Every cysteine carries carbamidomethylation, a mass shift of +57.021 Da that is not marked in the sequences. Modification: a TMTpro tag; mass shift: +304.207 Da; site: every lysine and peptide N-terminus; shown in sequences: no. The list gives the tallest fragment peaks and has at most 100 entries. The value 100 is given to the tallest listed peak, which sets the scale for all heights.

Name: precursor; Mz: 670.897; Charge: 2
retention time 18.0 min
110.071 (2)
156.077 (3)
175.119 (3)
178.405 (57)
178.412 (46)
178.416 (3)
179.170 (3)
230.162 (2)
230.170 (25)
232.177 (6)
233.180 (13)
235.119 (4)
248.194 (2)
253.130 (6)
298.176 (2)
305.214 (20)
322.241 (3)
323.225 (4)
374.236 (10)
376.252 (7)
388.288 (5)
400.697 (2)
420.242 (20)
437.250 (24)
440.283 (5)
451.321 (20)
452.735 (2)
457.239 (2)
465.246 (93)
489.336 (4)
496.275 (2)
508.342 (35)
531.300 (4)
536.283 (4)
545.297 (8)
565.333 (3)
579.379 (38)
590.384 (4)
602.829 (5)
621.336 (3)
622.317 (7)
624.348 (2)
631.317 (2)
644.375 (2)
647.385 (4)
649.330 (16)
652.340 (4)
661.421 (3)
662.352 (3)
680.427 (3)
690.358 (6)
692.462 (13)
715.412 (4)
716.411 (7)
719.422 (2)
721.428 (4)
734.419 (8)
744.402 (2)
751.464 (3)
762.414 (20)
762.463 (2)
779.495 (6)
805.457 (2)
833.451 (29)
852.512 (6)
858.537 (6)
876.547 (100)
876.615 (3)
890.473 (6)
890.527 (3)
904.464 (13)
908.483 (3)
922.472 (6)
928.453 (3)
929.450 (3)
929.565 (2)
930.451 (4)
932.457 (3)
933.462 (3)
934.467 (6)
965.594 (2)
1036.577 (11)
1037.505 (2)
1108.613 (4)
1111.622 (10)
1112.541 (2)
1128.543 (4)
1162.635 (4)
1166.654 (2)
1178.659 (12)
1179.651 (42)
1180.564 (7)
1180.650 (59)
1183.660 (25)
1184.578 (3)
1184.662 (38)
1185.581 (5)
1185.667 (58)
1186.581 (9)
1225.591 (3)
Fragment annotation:
298.176 int PSL
305.214 intact tag
437.250 a1
451.321 y1
465.246 b1
508.342 y2
579.379 y3
621.336 a3
631.317 b3-H2O
649.330 b3
692.462 y4
734.419 a4
744.402 b4-H2O
762.414 b4
762.463 y5-NH3
779.495 y5
805.457 a5
833.451 b5
858.537 y6-H2O
876.547 y6
890.473 b6
Putative peptide: CPSLAGK (confident)
Molecular formula: C46[13C]14H103N11[15N]4O16S
Calculated monoisotopic mass: 1339.7779 Da
Bonds covered: 6 of 6
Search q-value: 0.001

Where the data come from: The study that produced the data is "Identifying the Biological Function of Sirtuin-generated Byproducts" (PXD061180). In terms of species, the sample is from Homo sapiens. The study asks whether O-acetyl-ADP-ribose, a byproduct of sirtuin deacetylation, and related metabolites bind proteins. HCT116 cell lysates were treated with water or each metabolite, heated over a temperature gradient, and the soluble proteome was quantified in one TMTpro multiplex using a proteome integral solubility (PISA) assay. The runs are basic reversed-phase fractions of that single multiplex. Experimental condition: strain: HCT116; material: cell lysate; extract: soluble fraction after 48-58 °C heat gradient; multiplexed treatments: water control, O-acetyl-ADP-ribose, ADP-ribose, nicotinamide, NAD, AMP (1 mM each). The enzyme used for digestion was trypsin. The instrument was Orbitrap Fusion Lumos, and the fragmentation method was HCD.